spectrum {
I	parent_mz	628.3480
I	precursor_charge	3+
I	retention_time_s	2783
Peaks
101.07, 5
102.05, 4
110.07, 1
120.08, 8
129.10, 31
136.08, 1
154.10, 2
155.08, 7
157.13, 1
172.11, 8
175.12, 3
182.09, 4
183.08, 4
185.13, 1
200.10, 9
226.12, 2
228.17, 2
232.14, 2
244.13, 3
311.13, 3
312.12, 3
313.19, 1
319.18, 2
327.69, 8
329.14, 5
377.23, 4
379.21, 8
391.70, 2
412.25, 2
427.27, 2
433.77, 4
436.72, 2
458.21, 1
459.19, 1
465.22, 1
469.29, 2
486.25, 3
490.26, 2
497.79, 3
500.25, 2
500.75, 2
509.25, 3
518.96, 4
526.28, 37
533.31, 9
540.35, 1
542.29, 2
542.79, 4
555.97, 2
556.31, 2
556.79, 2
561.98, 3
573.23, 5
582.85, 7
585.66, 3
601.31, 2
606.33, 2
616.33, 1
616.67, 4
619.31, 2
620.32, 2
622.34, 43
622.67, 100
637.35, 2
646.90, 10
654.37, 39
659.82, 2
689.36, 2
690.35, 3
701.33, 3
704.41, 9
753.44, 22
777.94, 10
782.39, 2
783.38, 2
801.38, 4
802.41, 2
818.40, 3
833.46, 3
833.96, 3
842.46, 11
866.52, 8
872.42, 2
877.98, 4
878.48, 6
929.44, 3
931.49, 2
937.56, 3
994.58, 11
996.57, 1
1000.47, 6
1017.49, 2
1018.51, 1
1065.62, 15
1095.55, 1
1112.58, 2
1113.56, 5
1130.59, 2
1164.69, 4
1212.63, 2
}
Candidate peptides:
1. QAEFDKVAGALVKFFGR: 99%
PTMs: none; Formula: C88H135N23O23; Mass error: +6.4 ppm; Share of listed intensity explained: 84%; Taxon: Akkermansia muciniphila
Assignments: 101.07 a1, 102.05 immonium E, 120.08 immonium F, 157.13 int. AL-CO, 172.11 a2, 175.12 y1, 182.09 b2-H2O, 183.08 b2-NH3, 185.13 int. AL, 200.10 b2, 228.17 int. KV, 232.14 y2, 244.13 int. DK, 311.13 b3-H2O, 312.12 b3-NH3, 313.19 int. AGAL, 319.18 y5-NH3++, 327.69 y5++, 329.14 b3, 377.23 y6++, 379.21 y3, 433.77 y7++, 458.21 b4-H2O, 459.19 b4-NH3, 465.22 b9-NH3++, 469.29 y8++, 490.26 int. FDKV, 497.79 y9++, 500.25 b10-H2O++, 500.75 b10-H2O++ iso1, 509.25 b10++, 518.96 y14+++, 526.28 y4, 533.31 y10++, 556.79 b11-H2O++, 561.98 y15+++, 573.23 b5-H2O, 582.85 y11++, 585.66 y16+++, 606.33 b12-H2O++, 622.34 parent-H2O+++, 622.67 parent-NH3+++, 637.35 y5-NH3, 646.90 y12++, 654.37 y5, 701.33 b6-H2O, 704.41 y13++, 753.44 y6, 777.94 y14++, 801.38 b7-NH3, 818.40 b7, 833.46 y15-H2O++, 833.96 y15-NH3++, 842.46 y15++, 866.52 y7, 872.42 b8-NH3, 877.98 y16++, 878.48 y16++ iso1, 929.44 b9-NH3, 937.56 y8, 994.58 y9, 1000.47 b10-NH3, 1017.49 b10, 1065.62 y10, 1112.58 b11-H2O, 1113.56 b11-NH3, 1130.59 b11, 1164.69 y11, 1212.63 b12-NH3

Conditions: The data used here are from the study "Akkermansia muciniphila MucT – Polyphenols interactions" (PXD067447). Organism(s): Akkermansia muciniphila ATCC BAA-835. Recorded for this sample: strain: MucT (ATCC BAA-835); material: cells; medium: basal medium; treatment: vehicle control; time: 21 h. Digestion enzyme: trypsin. Note that the data were acquired on Orbitrap Exploris 480 with HCD fragmentation.